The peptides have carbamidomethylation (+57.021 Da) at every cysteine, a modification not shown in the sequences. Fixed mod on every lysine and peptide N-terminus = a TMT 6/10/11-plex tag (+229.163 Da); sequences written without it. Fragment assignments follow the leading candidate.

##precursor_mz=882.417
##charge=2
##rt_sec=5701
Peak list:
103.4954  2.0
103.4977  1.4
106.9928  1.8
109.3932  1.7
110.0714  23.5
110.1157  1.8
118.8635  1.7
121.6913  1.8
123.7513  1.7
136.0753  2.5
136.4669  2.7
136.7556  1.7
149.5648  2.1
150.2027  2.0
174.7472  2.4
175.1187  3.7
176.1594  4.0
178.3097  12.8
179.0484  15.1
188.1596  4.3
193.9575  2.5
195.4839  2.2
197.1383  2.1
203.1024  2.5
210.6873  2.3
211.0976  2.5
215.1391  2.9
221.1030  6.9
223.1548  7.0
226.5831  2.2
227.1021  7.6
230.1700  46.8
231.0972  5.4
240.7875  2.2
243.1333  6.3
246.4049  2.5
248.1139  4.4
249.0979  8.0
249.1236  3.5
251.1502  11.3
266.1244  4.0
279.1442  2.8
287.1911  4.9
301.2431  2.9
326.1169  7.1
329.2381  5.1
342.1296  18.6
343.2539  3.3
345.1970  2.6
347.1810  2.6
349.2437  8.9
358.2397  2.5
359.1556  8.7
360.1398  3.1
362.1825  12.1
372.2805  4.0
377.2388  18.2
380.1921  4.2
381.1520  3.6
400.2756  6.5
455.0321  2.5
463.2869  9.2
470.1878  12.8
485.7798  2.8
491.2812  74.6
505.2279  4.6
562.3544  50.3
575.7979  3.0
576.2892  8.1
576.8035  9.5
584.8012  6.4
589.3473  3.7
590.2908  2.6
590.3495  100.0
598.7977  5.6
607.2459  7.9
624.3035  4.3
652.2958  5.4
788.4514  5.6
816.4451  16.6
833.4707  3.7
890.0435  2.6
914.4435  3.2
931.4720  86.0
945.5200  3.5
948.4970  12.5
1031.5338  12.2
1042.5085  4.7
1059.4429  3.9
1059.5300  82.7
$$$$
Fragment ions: 110.0714 imm. H, 179.0484 y1+, 215.1391 int. LE-CO, 223.1548 int. HL-CO, 227.1021 int. PE, 230.1700 cleaved tag, 243.1333 int. LE, 251.1502 int. HL, 266.1244 int. QH, 326.1169 y2+, 342.1296 int. PED, 349.2437 a1+, 362.1825 int. HLE-H2O, 377.2388 b1+, 380.1921 int. HLE, 381.1520 int. DQH, 463.2869 a2+, 470.1878 int. PEDQ, 491.2812 b2+, 562.3544 a3+, 590.2908 b8-NH3++, 590.3495 b3+, 598.7977 b8++, 607.2459 int. PEDQH, 788.4514 a5+, 816.4451 b5+, 914.4435 b6-NH3+, 931.4720 b6+, 1031.5338 a7+, 1042.5085 b7-NH3+, 1059.5300 b7+
Best hit: FNVPEDQHLEFC
Posterior probability: 0.98
Modifications: only the fixed ones | Molecular formula: C76[13C]4H115N18[15N]O24S | Matched intensity: 75% | Source protein: 2-acylglycerol O-acyltransferase 2 (Mogat2, Q80W94) | Residues: 323-334 | Protein's organism: Mus musculus | Order not fixed by the main ion series: P4-E5, L9-E10

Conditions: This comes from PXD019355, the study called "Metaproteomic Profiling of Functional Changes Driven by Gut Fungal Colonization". The sample was taken from Mus musculus. The sample: material: jejunal tissue. The proteins underwent trypsin digestion. How were the spectra acquired? On Orbitrap Fusion Lumos, using HCD.